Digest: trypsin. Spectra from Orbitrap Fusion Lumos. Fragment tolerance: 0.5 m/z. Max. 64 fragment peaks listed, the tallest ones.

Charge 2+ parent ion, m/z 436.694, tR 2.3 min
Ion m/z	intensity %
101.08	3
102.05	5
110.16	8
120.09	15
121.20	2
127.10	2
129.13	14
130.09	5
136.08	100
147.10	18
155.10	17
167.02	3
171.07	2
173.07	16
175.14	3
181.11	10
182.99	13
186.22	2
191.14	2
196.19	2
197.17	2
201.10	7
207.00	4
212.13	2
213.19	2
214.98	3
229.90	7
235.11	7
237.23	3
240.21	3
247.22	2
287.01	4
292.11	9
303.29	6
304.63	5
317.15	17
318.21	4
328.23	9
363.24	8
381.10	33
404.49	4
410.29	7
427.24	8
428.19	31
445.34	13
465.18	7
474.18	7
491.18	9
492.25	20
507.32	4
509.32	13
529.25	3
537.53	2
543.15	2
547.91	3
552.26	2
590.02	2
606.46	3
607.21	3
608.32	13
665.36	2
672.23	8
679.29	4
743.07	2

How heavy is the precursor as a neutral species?
That works out to 871.373 Da: (m/z − 1.00728) × 2.

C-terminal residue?
K, lysine.

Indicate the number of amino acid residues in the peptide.
It has 7 residues.

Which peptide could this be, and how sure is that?
EAYQSM(ox)K
Reliability: 0.98

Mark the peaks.
102.05 = a1; 129.13 = y1-H2O; 136.08 = immonium Y; 147.10 = y1; 173.07 = a2; 182.99 = b2-H2O; 201.10 = b2; 381.10 = y3; 474.18 = b4-H2O; 491.18 = y4-H2O; 492.25 = b4; 509.32 = y4; 672.23 = y5

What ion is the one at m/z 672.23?
m/z 672.23 = y5; the last 5 residues (YQSMK), charge 1+.

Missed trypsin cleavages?
There are none.

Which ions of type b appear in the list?
b2 and b4.